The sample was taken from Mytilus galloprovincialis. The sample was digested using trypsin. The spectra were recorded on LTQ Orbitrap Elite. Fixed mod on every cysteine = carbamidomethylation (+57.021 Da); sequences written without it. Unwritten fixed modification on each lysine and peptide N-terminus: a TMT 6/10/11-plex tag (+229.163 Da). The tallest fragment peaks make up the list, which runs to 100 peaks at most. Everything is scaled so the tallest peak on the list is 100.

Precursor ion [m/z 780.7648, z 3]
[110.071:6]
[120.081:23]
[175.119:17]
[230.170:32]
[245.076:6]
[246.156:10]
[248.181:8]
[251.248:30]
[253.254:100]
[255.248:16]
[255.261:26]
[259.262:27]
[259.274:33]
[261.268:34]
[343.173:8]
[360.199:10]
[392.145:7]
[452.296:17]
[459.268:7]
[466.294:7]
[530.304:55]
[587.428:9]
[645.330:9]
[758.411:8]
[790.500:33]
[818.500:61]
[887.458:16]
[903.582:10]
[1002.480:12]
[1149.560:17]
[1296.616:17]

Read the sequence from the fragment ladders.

At charge 3+, a precursor m/z of 780.7648 gives a neutral mass of 2339.273 Da.

y ladder as read from the C-terminus, with water plus a proton (19.018) as the base:
y1 175.119: +156.101 = R
y2 246.156: +71.037 = A
y? 360.199: +114.043 = maybe N, or G + G
y? 459.268: +99.069 = V
y? 530.304: +71.036 = A
y? 645.330: +115.026 = D
y? 758.411: +113.081 = L/I
y? 887.458: +129.047 = E
y? 1002.480: +115.022 = D
y? 1149.560: +147.080 = F
y? 1296.616: +147.056 = F
Gap from the last y ion to MH+: 1043.66 = a gap of unknown composition

b series, N-terminal residue first, counted from a proton (1.007):
b1 587.428: +586.421 = K(+229.16) with the terminal +229.16
b3 818.500: +231.072 = possibly A + C(+57.02) (order not shown)

The complement of y 1296.616 lies 226.17 from b 818.500: maybe L/I + L/I

These steps get as far as K<gap 231.072><gap 226.17>FFDELDAV<gap 114.043>AR, leaving the gaps open. Read L as L or I.

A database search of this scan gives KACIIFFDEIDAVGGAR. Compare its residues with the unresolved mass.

231.072 Da is AC[Carbamidomethyl], whose residues add up to 231.068.
226.17 Da is II, whose residues add up to 226.168.
114.043 Da is GG, whose residues add up to 114.043.
Whole peptide: calculated 2339.271 Da, measured 2339.273.

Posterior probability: 0.99
Annotated peaks: 818.500 b3; 530.304 y6; 790.500 a3; 230.170 intact tag; 120.081 immonium F; 175.119 y1; 1149.560 y11; 1296.616 y12; 887.458 y9; 1002.480 y10; 246.156 y2; 360.199 y4; 645.330 y7; 587.428 b1; 343.173 y4-NH3; 758.411 y8; 459.268 y5; 466.294 b4^2; 392.145 int(FDE); 245.076 int(DE)